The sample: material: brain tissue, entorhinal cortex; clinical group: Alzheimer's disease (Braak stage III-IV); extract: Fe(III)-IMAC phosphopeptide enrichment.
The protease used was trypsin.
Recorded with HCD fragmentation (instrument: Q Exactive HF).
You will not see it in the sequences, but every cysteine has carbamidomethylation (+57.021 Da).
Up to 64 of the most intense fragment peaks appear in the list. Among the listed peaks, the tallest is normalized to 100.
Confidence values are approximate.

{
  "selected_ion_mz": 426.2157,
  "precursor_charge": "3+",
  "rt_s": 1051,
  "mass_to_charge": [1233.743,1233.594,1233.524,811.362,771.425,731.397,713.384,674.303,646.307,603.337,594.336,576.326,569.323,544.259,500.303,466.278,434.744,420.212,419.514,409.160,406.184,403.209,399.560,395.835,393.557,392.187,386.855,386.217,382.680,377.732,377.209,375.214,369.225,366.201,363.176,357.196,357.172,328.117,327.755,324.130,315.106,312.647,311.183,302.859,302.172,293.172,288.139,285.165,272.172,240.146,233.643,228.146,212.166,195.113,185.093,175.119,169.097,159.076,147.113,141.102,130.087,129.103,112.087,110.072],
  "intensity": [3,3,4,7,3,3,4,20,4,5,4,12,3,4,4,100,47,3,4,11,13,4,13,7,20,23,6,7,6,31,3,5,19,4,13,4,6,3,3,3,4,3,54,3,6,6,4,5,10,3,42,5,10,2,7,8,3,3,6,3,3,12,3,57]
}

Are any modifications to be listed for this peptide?
Yep: phosphorylation on T3.

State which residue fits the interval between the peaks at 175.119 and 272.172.
gap=97.053; residue=proline (P); residue mass=97.053

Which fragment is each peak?
110.072 [Imm-H], 112.087 [Imm-R-NH3], 141.102 [internal PA-CO], 169.097 [internal PA], 175.119 [y1], 195.113 [internal PP], 228.146 [b2], 233.643 [y4++], 272.172 [y2], 302.172 [y5++], 311.183 [b3-H3PO4], 357.196 [b7-H3PO4++], 369.225 [y3], 386.217 [y7++], 393.557 [precursor-H3PO4+++], 403.209 [internal PPAH], 406.184 [b7++], 409.160 [b3], 420.212 [precursor-H2O+++], 434.744 [y8++], 466.278 [y4], 576.326 [b6-H3PO4], 603.337 [y5], 646.307 [a6], 674.303 [b6], 713.384 [b7-H3PO4], 771.425 [y7], 811.362 [b7]

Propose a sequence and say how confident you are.
1. RAT[Phospho]PPAHPPPR, high, 99%